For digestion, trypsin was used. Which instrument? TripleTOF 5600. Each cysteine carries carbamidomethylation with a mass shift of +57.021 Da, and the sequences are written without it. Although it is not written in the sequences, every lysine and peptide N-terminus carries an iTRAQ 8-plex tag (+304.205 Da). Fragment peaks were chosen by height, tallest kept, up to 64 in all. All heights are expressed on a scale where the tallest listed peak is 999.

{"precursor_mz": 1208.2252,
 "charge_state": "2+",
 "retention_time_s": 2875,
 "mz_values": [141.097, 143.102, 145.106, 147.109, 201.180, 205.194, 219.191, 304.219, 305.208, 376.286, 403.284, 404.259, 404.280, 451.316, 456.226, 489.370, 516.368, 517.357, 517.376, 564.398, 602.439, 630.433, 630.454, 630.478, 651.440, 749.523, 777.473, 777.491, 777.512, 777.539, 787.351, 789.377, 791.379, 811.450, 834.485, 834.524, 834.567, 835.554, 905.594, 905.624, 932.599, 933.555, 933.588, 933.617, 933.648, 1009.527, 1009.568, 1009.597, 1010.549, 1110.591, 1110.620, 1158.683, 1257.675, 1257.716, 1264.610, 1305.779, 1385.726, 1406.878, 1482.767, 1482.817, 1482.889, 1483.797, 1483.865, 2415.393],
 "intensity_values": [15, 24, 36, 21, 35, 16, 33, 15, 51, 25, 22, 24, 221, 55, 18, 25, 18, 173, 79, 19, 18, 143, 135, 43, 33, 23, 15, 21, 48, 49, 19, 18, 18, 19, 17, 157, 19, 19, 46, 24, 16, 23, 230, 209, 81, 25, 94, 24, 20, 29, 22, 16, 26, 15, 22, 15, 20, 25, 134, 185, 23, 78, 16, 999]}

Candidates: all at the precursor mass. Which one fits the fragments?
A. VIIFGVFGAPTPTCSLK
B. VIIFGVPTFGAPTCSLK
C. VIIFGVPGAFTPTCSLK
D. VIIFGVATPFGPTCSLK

VIIFGVPGAFTPTCSLK, listed as C.

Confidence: almost certain, 99%
Fragment assignments:
* 451.316 = y1
* 564.398 = y2
* 651.440 = y3
* 811.450 = y4
* 1009.568 = y6
* 1110.620 = y7
* 1257.675 = y8
* 1385.726 = y10
* 1482.817 = y11
* 404.280 = b1
* 517.357 = b2
* 630.454 = b3
* 777.512 = b4
* 834.524 = b5
* 933.617 = b6
* 1305.779 = b10
* 376.286 = a1
* 489.370 = a2
* 749.523 = a4
* 2415.393 = precursor